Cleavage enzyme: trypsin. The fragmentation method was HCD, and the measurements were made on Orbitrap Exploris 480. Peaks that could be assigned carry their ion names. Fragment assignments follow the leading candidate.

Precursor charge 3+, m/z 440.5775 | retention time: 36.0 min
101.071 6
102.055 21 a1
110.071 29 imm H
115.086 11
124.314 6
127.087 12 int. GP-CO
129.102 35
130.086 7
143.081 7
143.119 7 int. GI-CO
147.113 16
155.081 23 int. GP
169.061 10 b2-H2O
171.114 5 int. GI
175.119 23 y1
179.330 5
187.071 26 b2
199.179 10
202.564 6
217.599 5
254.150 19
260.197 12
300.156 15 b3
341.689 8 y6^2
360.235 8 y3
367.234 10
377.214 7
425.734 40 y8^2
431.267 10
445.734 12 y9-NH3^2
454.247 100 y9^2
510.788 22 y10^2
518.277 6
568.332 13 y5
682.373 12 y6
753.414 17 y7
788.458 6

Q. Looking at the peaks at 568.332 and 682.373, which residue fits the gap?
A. Gap: 114.041 | Match: asparagine (N) | Residue mass: 114.043

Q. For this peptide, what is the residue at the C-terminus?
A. R (arginine).

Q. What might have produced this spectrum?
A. EGIIGPANHAGKR (confidence 99%)

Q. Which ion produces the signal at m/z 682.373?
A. m/z 682.373 is due to y6, that is, the last 6 residues (NHAGKR), charge 1+.